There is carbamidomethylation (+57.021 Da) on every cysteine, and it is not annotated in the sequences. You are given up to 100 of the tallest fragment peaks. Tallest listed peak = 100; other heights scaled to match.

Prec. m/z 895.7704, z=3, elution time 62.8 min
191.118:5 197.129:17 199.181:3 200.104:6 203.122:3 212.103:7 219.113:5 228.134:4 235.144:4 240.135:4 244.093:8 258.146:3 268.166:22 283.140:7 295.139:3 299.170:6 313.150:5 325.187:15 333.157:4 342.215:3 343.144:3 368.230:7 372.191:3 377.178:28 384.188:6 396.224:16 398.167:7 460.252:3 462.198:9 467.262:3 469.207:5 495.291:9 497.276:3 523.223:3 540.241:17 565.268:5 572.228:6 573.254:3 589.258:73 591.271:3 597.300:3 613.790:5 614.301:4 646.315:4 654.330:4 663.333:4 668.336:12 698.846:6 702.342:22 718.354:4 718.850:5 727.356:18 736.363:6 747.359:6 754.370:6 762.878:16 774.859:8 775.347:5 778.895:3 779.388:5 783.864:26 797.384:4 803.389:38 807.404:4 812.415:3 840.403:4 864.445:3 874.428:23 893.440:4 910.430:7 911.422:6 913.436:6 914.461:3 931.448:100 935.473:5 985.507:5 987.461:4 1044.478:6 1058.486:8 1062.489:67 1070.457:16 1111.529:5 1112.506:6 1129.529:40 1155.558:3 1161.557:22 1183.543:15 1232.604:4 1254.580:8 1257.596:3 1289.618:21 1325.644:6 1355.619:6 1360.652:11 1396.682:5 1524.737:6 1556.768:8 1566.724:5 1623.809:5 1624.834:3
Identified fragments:
377.178: y3
589.258: y5
702.342: y6
803.389: y7
874.428: y8
931.448: y9
1062.489: y10
1161.557: y11
1232.604: y12
1289.618: y13
1360.652: y14
1556.768: y16
778.895: y16++
219.113: b2
333.157: b3
462.198: b4
987.461: b9
1058.486: b10
1129.529: b11
565.268: b11++
613.790: b12++
1325.644: b13
663.333: b13++
1396.682: b14
698.846: b14++
727.356: b15++
1524.737: b16
762.878: b16++
1623.809: b17
812.415: b17++
572.228: y5-NH3
913.436: y9-H2O
1044.478: y10-H2O
1111.529: b11-H2O
1112.506: b11-NH3
654.330: b13-H2O++
718.354: b15-H2O++
718.850: b15-NH3++
754.370: b16-NH3++
191.118: a2
197.129: internal PV
200.104: internal AGA
228.134: internal VAG
240.135: internal AAP
244.093: internal NE
258.146: internal EK
268.166: internal APV
283.140: internal PGQ
299.170: internal VAGA
325.187: internal PVAG
372.191: internal NEK
396.224: internal PVAGA
398.167: internal PGQD
469.207: internal PGQDA
495.291: internal PVAGAV
540.241: internal PGQDAA
Suggested sequence: AFNEKPGQDAAPVAGAVMGATLPDSDR
Match probability: 0.99
Modified residues: none | Elemental formula: C114H181N33O40S | Calculated mass: 2684.2864 Da | Mass error: +1.1 ppm | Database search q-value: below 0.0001 | Source protein: Orotidine 5'-phosphate decarboxylase (pyrF, P24220) | Organism: Myxococcus xanthus | Neutral mass: 2684.289 Da

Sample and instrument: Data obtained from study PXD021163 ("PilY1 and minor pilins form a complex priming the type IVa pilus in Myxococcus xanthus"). The biological material was derived from Myxococcus xanthus DK 1622. Sample conditions: strain: DK1622 derivative. Proteins were proteolysed with trypsin. Analysis was carried out on Q Exactive.